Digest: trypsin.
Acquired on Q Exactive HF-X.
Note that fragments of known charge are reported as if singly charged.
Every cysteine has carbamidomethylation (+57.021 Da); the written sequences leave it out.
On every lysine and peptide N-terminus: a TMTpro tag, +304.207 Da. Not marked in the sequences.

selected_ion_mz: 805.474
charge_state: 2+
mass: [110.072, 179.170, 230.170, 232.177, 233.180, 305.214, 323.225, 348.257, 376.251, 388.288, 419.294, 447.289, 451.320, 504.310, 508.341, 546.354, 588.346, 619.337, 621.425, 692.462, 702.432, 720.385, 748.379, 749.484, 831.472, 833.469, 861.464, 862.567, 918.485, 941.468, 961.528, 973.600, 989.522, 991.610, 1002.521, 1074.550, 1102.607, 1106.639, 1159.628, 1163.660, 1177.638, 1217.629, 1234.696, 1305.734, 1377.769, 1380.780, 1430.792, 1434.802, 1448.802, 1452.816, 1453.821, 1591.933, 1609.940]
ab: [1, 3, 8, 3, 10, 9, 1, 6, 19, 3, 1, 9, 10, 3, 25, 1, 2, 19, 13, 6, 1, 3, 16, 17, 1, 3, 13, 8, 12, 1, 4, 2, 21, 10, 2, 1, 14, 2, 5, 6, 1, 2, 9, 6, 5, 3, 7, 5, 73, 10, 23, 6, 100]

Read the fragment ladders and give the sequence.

The 2+ precursor at m/z 805.474 corresponds to a neutral mass of 1608.933 Da.

We read the y series from the C-terminus, starting from water plus a proton (19.018):
y1 451.320: +432.302 = K(+304.21)
y2 508.341: +57.021 = G
y3 621.425: +113.084 = L/I
y4 692.462: +71.037 = A
y5 749.484: +57.022 = G
y6 862.567: +113.083 = L/I
y7 991.610: +129.043 = E
y8 1106.639: +115.029 = D
y9 1163.660: +57.021 = G
y10 1234.696: +71.036 = A
Taking the last y ion from MH+ leaves 375.24 = A with the terminal +304.21

Beginning at a proton (1.007), read the b ions from the N-terminus:
b1 376.251: +375.244 = A with the terminal +304.21
b2 447.289: +71.038 = A
b3 504.310: +57.021 = G
b4 619.337: +115.027 = D
b5 748.379: +129.042 = E
b6 861.464: +113.085 = L/I
b7 918.485: +57.021 = G
b8 989.522: +71.037 = A
b9 1102.607: +113.085 = L/I
b10 1159.628: +57.021 = G
From the final b ion to the full peptide (MH+, water subtracted): 432.30 = K(+304.21)

The peptide AAGDELGALGK is the match, with a theoretical mass of 1608.933 Da. Caveat: nothing in these steps tells L from I.

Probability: 0.99
Marked peaks: 305.214 is tag ion; 348.257 is a1; 376.251 is b1; 419.294 is a2; 447.289 is b2; 451.320 is y1; 504.310 is b3; 508.341 is y2; 619.337 is b4; 621.425 is y3; 692.462 is y4; 720.385 is a5; 748.379 is b5; 749.484 is y5; 833.469 is a6; 861.464 is b6; 862.567 is y6; 918.485 is b7; 961.528 is a8; 973.600 is y7-H2O; 989.522 is b8; 991.610 is y7; 1102.607 is b9; 1106.639 is y8; 1159.628 is b10; 1163.660 is y9; 1234.696 is y10; 1609.940 is precursor